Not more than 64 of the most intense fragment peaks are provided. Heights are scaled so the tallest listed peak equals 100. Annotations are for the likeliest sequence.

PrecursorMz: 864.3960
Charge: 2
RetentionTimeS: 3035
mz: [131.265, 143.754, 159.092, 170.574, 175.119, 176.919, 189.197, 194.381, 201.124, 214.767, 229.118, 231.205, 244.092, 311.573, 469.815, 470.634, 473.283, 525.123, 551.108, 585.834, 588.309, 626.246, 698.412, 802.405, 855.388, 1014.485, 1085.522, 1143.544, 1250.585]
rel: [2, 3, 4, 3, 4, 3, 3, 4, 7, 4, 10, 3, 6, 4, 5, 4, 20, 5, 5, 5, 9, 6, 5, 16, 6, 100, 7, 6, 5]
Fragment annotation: [(175.119, "y1"), (473.283, "y4"), (588.309, "y5"), (802.405, "y7"), (1014.485, "y9"), (1085.522, "y10"), (229.118, "b2"), (626.246, "b6-NH3"), (201.124, "a2"), (855.388, "prec-H2O++"), (244.092, "DQ internal")]
Best hit: DLDQNGAPDVDDGQLR, fairly confident, 90%
PTMs: none; Error: +0.9 ppm; Intensity explained: 72%; Bond coverage: 7 of 15; Protein: Acriflavin resistance protein (THSYN_13850, A0A2K8U8Q5); Order not shown by the fragments: D1-L2, D3-G6, P8-D9, V10-D11, G13-L15

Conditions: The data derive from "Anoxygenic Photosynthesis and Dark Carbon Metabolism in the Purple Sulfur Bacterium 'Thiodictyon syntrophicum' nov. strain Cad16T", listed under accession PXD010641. Biological source: Candidatus Thiodictyon syntrophicum str. Cad16. Purple sulfur bacterium str. Cad16T cultures were incubated in dialysis bags in the Lake Cadagno chemocline for three months. Samples were taken during day (light) and night (dark) to compare the proteome by label-free quantitative proteomics. Conditions of this sample: strain: Cad16T; genome: GCA_002813775.1; material: cells from in situ dialysis bag culture; medium: autotrophic Pfennig's medium II; setting: Lake Cadagno chemocline, in situ. The digest was prepared with trypsin. The peptide ions were fragmented by HCD; the mass spectrometer was Q Exactive.